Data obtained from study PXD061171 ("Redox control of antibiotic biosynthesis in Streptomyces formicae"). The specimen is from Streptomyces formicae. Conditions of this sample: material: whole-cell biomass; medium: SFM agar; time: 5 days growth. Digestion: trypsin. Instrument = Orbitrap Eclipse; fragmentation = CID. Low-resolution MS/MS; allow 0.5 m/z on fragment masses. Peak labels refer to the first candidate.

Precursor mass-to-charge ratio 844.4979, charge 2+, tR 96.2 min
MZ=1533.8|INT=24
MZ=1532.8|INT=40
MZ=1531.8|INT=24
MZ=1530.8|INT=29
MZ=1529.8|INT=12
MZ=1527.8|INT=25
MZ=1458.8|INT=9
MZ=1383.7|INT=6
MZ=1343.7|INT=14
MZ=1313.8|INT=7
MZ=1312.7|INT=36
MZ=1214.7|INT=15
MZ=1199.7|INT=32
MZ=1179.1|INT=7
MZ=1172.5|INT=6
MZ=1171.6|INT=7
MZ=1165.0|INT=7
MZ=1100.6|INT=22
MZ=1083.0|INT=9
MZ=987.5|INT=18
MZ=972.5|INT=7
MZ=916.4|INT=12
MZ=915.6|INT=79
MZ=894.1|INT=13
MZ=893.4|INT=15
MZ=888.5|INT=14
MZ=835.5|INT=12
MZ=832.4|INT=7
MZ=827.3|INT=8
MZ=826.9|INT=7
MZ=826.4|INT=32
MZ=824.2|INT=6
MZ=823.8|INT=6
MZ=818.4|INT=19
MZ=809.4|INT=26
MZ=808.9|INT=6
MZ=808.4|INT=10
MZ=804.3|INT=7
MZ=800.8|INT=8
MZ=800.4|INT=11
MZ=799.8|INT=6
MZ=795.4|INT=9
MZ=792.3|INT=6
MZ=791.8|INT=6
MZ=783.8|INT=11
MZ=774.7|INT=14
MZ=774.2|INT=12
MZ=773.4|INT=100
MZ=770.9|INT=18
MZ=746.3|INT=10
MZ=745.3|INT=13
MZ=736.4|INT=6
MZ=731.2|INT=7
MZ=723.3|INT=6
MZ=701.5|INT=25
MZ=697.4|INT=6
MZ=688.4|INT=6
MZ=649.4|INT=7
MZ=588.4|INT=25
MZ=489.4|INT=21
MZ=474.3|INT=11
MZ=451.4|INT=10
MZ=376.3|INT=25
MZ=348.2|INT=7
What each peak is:
773.4 y7
915.6 b6
1312.7 y12
1199.7 y11
701.5 b4
376.3 b1
588.4 b3
1100.6 y10
489.4 b2
987.5 y9
1214.7 b9
1343.7 b10
888.5 y8
835.5 parent-H2O^2
916.4 b6 M+1
800.4 b5
474.3 y4
1313.8 y12 M+1
348.2 a1
972.5 b7
Peptide call: [TMTpro]-AIVLVDGLEEGLR
Conf.: 0.50
Close rivals: [TMTpro]-AIVLVDGIEEGLR 0.50